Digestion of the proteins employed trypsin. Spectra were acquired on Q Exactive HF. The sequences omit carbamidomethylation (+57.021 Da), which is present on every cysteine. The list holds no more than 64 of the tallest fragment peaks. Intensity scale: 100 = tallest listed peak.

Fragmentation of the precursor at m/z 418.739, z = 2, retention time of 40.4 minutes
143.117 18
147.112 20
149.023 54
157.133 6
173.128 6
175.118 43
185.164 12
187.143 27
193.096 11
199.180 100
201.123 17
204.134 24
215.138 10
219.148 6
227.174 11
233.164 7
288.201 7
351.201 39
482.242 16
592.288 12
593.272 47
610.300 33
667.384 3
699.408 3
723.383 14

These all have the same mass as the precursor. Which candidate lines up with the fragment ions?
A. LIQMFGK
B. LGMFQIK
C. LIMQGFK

Answer: A (LIQMFGK).

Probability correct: 98%
Assignments:
199.180: a2
593.272: y5-17
351.201: y3
610.300: y5
204.134: y2
147.112: y1
482.242: y4
723.383: y6
227.174: b2